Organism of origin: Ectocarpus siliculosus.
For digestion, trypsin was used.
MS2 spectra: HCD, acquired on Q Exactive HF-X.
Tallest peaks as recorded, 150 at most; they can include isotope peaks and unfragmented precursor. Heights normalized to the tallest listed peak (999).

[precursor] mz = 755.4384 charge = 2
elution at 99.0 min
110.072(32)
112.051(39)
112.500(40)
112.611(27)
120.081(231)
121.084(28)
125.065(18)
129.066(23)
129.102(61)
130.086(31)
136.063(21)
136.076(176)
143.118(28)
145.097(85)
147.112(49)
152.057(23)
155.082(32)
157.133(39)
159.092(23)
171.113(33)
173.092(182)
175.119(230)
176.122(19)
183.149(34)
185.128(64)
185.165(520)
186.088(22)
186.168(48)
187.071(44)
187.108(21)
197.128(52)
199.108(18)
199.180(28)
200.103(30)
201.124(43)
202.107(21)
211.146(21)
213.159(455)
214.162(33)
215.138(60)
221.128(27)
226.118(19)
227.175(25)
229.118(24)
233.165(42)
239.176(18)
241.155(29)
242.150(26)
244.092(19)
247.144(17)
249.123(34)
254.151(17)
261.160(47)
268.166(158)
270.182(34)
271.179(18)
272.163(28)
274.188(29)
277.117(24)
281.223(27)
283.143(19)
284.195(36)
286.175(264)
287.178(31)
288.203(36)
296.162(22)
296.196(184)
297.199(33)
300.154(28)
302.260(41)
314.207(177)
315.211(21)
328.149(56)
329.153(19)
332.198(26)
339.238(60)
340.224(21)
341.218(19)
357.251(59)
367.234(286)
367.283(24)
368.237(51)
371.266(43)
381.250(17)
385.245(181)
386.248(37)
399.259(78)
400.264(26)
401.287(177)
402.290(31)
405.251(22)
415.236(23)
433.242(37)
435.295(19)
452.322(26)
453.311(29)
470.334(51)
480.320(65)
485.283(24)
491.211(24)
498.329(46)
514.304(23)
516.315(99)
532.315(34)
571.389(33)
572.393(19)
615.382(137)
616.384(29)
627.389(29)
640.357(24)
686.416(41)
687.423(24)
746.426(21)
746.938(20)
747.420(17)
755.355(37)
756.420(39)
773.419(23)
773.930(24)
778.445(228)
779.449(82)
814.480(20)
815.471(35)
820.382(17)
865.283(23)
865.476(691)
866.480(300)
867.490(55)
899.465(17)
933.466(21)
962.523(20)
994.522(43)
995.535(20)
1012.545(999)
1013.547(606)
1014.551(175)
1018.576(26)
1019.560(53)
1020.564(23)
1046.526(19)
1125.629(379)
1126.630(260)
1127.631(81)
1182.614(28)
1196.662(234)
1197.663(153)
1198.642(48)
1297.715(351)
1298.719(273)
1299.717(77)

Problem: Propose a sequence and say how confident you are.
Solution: VLTALFSYVDLIR
Estimated probability: 99%

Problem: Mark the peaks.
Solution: 1012.55 (y8), 865.48 (y7), 1013.55 (y8 M+1), 185.17 (a2), 213.16 (b2), 1125.63 (y9), 1297.72 (y11), 866.48 (y7 M+1), 367.23 (b4-18), 1298.72 (y11 M+1), 286.18 (internal-LTA), 1126.63 (y9 M+1), 1196.66 (y10), 120.08 (immonium F), 175.12 (y1), 778.45 (y6), 296.20 (b3-18), 173.09 (internal-TA), 385.25 (b4), 401.29 (y3), 314.21 (b3), 136.08 (immonium Y), 1014.55 (y8 M+2), 268.17 (internal-LTA-18), 1197.66 (y10 M+1), 615.38 (y5), 516.32 (y4), 145.10 (internal-TA-28), 779.45 (y6 M+1), 1127.63 (y9 M+2), 399.26 (internal-LTAL), 1299.72 (y11 M+2), 480.32 (b5-18), 185.13 (internal-AL), 215.14 (internal-LT), 357.25 (a4), 867.49 (y7 M+2), 197.13 (internal-LT-18), 470.33 (a5), 368.24 (b4-18 M+1), 186.17 (a2 M+1), 261.16 (internal-LF), 498.33 (b5), 201.12 (internal-DL-28), 233.17 (internal-LF-28), 157.13 (internal-AL-28), 386.25 (b4 M+1), 433.24 (y7(2+)), 288.20 (y2), 297.20 (b3-18 M+1), 214.16 (b2 M+1), 155.08 (internal-TA-18), 287.18 (internal-LTA M+1), 402.29 (y3 M+1), 627.39 (b6-18), 616.38 (y5 M+1), 199.18 (internal-LI-28), 121.08 (immonium F M+1), 332.20 (internal-ALF), 400.26 (internal-LTAL M+1), 227.18 (internal-LI), 229.12 (internal-DL), 640.36 (y11-18(2+)), 315.21 (b3 M+1), 746.43 (prec-18(2+)), 176.12 (y1 M+1), 271.18 (y2-17)

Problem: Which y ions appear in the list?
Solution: y1, y2, y3, y4, y5, y6, y7, y8, y9, y10 and y11.

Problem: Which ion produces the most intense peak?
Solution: Ion: y8. m/z: 1012.545. Corresponds to the last 8 residues (FSYVDLIR), charge 1+.

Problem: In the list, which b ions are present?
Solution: b2, b3, b4 and b5.

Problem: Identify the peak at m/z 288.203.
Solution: m/z 288.203 corresponds to y2, i.e. the last 2 residues (IR), charge 1+.